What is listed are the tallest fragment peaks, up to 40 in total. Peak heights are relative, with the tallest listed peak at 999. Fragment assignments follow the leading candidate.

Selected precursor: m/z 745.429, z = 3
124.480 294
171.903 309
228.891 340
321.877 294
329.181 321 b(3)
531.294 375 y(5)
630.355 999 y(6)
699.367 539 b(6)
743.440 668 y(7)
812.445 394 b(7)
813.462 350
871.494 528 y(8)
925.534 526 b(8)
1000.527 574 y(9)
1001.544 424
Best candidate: ITNIQELLPVLEQIVQQGAK
Match probability: 90%
Molecular formula: C100H172N26O31; Intensity explained: 71%; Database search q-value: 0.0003; Protein match: Chaperonin GroEL (groL, A0A4P9CBZ7); Protein positions: 225-244; Residues whose order the peaks leave open: I1-N3, I4-E6, P9-L11, Q16-K20

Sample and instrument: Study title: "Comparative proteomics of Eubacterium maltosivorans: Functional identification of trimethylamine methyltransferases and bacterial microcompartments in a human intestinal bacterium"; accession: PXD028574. Organism(s): Eubacterium maltosivorans. Sample conditions: material: cells; medium: basal medium with 2.5 g/L peptone and 2.5 g/L yeast extract; treatment: carnitine; dose: 20 mM; time: late exponential phase. Digestion of the proteins employed trypsin. Peptides were fragmented with HCD and the spectra were recorded on Orbitrap Exploris 480.